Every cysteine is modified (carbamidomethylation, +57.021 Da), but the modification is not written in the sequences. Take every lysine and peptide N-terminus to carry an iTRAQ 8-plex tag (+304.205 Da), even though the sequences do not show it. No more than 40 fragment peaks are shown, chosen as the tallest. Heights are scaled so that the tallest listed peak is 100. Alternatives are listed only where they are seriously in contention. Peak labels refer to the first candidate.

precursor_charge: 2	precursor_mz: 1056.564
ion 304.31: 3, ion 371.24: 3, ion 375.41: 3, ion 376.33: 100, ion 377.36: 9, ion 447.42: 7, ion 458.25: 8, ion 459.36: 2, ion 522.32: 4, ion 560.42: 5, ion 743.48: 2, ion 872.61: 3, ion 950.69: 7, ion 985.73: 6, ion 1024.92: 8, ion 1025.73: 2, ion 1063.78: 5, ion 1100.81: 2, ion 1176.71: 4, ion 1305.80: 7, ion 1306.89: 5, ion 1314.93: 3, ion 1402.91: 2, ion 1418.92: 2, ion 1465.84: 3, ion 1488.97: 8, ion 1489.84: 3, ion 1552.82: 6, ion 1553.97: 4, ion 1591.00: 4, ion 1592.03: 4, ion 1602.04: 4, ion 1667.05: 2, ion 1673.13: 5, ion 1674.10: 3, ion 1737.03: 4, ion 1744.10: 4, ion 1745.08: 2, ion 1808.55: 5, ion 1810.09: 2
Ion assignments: y2-H2O 304.31, b1 376.33, b1 isotope 377.36, b2 447.42, y4 522.32, b3 560.42, b7 950.69, b8 1063.78, b9 1176.71, b10 1305.80, b10 isotope 1306.89, b11 1418.92, y13 1465.84, y14 1552.82, y14 isotope 1553.97, b13 1591.00, b13 isotope 1592.03, y16 1737.03
Likeliest peptide: AALSSSELLELGDSLM[+15.9949]R (confidence 99%)
Modified residues: oxidation on M16
Chemical formula: C82[13C]7H154N23[15N]O32S
Calculated mass: 2111.1087 Da
Matched intensity: 69%
Bond coverage: 10 of 16
Measured neutral mass: 2111.113 Da

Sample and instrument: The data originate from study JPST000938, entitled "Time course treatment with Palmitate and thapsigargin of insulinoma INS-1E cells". The sample material stems from Rattus rattus. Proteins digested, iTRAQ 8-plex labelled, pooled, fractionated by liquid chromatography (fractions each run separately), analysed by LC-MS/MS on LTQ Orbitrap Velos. Conditions of this sample: material: INS-1E insulinoma cells; strain: INS-1E. The protein sample was treated with trypsin for digestion. The peptide ions were fragmented by CID; the mass spectrometer was LTQ Orbitrap Velos. Fragment masses are of low resolution, good to about 0.5 m/z.